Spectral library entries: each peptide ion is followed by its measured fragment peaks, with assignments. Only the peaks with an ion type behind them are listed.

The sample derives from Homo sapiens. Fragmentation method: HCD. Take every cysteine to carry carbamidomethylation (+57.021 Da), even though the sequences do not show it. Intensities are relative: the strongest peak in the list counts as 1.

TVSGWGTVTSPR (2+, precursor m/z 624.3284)
- 159.094 | 0.140 Imm-W
- 173.131 | 0.801 a2
- 175.121 | 0.061 y1
- 185.094 | 0.057 SP internal
- 201.126 | 0.283 b2
- 255.150 | 0.042 y2-NH3
- 272.175 | 0.073 y2
- 288.160 | 0.047 b3
- 327.172 | 0.034 b4-H2O
- 331.146 | 0.034 SGW internal
- 342.186 | 0.043 y3-NH3
- 359.209 | 0.082 y3
- 443.236 | 0.040 y8-H2O++
- 460.258 | 0.197 y4
- 515.268 | 0.045 y10-H2O++
- 559.327 | 0.105 y5
- 615.327 | 0.043 prec-H2O++
- 660.376 | 0.135 y6
- 699.390 | 0.038 y7-H2O
- 717.398 | 0.638 y7
- 903.479 | 0.122 y8
- 960.504 | 0.185 y9
- 1029.531 | 0.059 y10-H2O
- 1047.544 | 1.000 y10
Confidence: 99%

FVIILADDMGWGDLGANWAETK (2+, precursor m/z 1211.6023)
- 120.082 | 0.111 Imm-F
- 147.114 | 0.057 y1
- 199.182 | 0.123 II-CO internal
- 219.151 | 0.272 a2
- 227.177 | 0.190 II internal
- 247.146 | 0.763 b2
- 248.166 | 0.193 y2
- 326.246 | 0.083 VII internal
- 340.262 | 0.081 IIL internal
- 359.195 | 0.165 y3-H2O
- 360.231 | 1.000 b3
- 377.206 | 0.148 y3
- 439.331 | 0.056 VIIL internal
- 445.324 | 0.206 a4
- 448.243 | 0.318 y4
- 473.315 | 0.547 b4
- 586.401 | 0.155 b5
- 634.324 | 0.232 y5
- 657.437 | 0.093 b6
- 748.367 | 0.254 y6
- 819.404 | 0.123 y7
- 876.427 | 0.393 y8
- 887.495 | 0.116 b8
- 989.511 | 0.283 y9
- 1104.541 | 0.127 y10
- 1161.562 | 0.596 y11
- 1347.641 | 0.195 y12
- 1404.667 | 0.375 y13
- 1535.706 | 0.125 y14
- 1650.735 | 0.086 y15
- 1765.763 | 0.127 y16
- 1836.803 | 0.146 y17
Confidence: 99%